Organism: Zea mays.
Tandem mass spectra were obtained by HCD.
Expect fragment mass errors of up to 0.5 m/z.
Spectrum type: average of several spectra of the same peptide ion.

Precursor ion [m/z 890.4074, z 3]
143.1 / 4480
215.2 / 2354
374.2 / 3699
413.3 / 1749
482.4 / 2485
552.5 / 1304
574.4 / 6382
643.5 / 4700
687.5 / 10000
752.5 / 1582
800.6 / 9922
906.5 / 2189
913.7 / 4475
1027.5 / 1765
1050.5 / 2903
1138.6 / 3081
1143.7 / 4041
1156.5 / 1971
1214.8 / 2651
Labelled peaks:
ion	m/z
a2	143.1
y3	374.2
b8 2+	482.4
y5	574.4
y6	687.5
y7	800.6
b7	906.5
y8	913.7
b9	1050.5
y10	1143.7
y11	1214.8
Sequence: AVC(cam)C(cam)M(ox)HMGSFEEAETLLLEALNK
Estimated probability: 50%
Other candidates: AVC(cam)C(cam)MHM(ox)GSFEEAETLLLEALNK (prob. 40%)
Too few site-determining ions to place the modification firmly.